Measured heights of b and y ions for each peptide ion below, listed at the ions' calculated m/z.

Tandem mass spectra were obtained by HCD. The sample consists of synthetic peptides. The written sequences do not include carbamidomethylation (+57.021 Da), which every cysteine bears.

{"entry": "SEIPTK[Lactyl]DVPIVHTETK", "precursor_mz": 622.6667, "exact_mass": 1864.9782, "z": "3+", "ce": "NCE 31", "mass": [147.113,217.082,248.160,308.158,330.166,357.693,377.203,422.208,462.761,478.251,512.295,569.809,615.310,669.867,714.378,720.391,728.383,768.917,825.459,827.462,843.409,924.515,1023.583,1138.610,1338.726,1439.774], "int": [13,100,9,5,8,3,3,1,6,9,5,1,19,7,10,8,1,49,4,5,2,36,6,11,3,1], "annotation": ["y1","b2","y2","y5++","b3","y6++","y3","b7++","y8++","y4","y9++","y10++","y5","y11++","y6","y12++","b6","y13++","y14++","y7","b7","y8","y9","y10","y11","y12"]}

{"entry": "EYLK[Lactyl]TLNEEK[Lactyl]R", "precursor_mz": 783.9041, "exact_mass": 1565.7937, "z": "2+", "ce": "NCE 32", "mass": [175.119,293.113,375.235,504.278,581.309,606.313,633.320,637.851,747.363,860.447,961.495,1063.531,1161.611,1274.695], "int": [100,37,12,9,1,3,27,1,22,27,74,1,43,11], "annotation": ["y1","b2","y2","y3","y8++","b4","y4","y9++","y5","y6","y7","b8","y8","y9"]}

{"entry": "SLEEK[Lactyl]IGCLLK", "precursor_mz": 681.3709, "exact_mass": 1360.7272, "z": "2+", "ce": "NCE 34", "mass": [147.113,201.123,260.197,330.166,373.281,459.209,551.776,590.333,659.325], "int": [39,100,41,45,18,45,3,25,11], "annotation": ["y1","b2","y2","b3","y3","b4","b9++","y5","b5"]}

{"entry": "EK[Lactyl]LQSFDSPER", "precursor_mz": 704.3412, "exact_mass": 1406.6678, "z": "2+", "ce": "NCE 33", "mass": [175.119,304.162,330.166,401.214,419.190,443.250,488.246,603.273,750.342,837.374,965.432,1078.516], "int": [48,6,52,35,6,13,64,22,28,98,75,100], "annotation": ["y1","y2","b2","y3","y7++","b3","y4","y5","y6","y7","y8","y9"]}

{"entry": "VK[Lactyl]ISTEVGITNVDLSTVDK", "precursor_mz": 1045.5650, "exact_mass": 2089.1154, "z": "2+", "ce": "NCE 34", "mass": [147.113,262.140,300.192,413.276,462.256,500.308,549.288,662.372,730.398,777.399,876.467,990.510,1091.558,1204.642,1261.663,1360.732,1489.774,1590.822,1677.854,1790.938], "int": [7,10,100,28,7,7,23,19,4,19,10,13,30,8,48,22,5,11,18,9], "annotation": ["y1","y2","b2","b3","y4","b4","y5","y6","b6","y7","y8","y9","y10","y11","y12","y13","y14","y15","y16","y17"]}